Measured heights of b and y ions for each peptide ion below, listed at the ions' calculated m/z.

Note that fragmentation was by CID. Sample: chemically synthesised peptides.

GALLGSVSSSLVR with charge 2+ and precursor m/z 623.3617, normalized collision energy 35
242.150(180) = b3
274.187(100) = y2
355.234(180) = b4
387.271(110) = y3
412.255(100) = b5
474.303(290) = y4
499.287(90) = b6
502.790(190) = y10++
559.332(140) = y11++
561.336(360) = y5
594.851(120) = y12++
598.356(310) = b7
648.367(949) = y6
685.388(140) = b8
747.436(280) = y7
772.420(80) = b9
834.468(310) = y8
859.452(50) = b10
891.489(999) = y9
972.536(60) = b11
1004.573(150) = y10
1071.604(120) = b12

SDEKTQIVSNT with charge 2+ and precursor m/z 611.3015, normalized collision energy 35
203.066(20) = b2
234.108(70) = y2
321.140(260) = y3
332.109(30) = b3
420.209(260) = y4
451.235(70) = b8++
460.204(50) = b4
494.751(40) = b9++
510.272(80) = y9++
533.293(140) = y5
551.772(200) = b10++
561.251(120) = b5
661.352(40) = y6
689.310(140) = b6
762.399(60) = y7
802.394(539) = b7
890.494(40) = y8
901.463(999) = b8
988.495(140) = b9
1019.537(30) = y9
1102.537(10) = b10

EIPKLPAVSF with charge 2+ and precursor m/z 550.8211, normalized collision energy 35
166.086(110) = y1
243.134(180) = b2
253.118(659) = y2
352.187(20) = y3
423.224(20) = y4
429.758(999) = y8++
468.282(290) = b4
486.300(20) = y9++
520.277(250) = y5
581.366(30) = b5
633.361(30) = y6
678.419(20) = b6
749.456(20) = b7
761.456(20) = y7
848.524(220) = b8
858.508(649) = y8
935.556(110) = b9

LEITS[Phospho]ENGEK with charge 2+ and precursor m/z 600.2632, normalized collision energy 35
243.134(999) = b2
276.155(80) = y2
288.635(30) = y5++
333.177(130) = y3
356.218(330) = b3
372.134(40) = y6++
422.658(70) = y7++
447.220(150) = y4
457.266(210) = b4
479.200(450) = y8++
543.721(509) = y9++
576.262(270) = y5
624.264(30) = b5
743.261(390) = y6
753.307(30) = b6
844.308(619) = y7
867.350(180) = b7
924.371(70) = b8
957.392(999) = y8
1053.414(90) = b9
1086.435(40) = y9